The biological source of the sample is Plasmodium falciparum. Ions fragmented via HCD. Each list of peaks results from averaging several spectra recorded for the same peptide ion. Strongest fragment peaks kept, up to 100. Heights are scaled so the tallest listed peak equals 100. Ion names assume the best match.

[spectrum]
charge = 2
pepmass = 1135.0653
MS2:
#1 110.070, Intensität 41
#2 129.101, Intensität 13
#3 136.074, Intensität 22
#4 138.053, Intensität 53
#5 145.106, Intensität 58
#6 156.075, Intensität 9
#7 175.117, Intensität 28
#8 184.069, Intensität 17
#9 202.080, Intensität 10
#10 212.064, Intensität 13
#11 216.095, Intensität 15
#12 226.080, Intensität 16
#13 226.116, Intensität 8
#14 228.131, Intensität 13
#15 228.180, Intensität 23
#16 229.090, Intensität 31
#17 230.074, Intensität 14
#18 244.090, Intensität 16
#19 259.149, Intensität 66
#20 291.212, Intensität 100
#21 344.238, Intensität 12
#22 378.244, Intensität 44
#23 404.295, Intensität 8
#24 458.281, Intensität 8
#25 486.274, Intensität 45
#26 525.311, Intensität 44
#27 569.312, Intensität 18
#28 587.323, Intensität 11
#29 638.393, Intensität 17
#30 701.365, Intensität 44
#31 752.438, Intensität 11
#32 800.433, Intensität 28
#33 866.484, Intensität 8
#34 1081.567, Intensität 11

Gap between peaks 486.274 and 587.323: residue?
The difference is 101.049, which corresponds to threonine (T), residue mass 101.048.

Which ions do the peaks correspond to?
{"291.212": "y1", "259.149": "b1", "145.106": "cleaved tag", "486.274": "b3", "378.244": "y2", "525.311": "y3", "701.365": "b5", "229.090": "int. NN", "800.433": "b6", "569.312": "b4-H2O", "638.393": "y4", "216.095": "int. NT", "228.131": "int. IN", "344.238": "a2", "752.438": "y5", "587.323": "b4", "1081.567": "y8", "458.281": "a3", "866.484": "y6"}

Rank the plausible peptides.
* (+144.10)-NINTNVC(+57.02)NNTNNNLFSK(+144.10) (firm)

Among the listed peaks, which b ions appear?
b1, b3, b4, b5 and b6.

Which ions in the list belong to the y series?
y1, y2, y3, y4, y5, y6 and y8.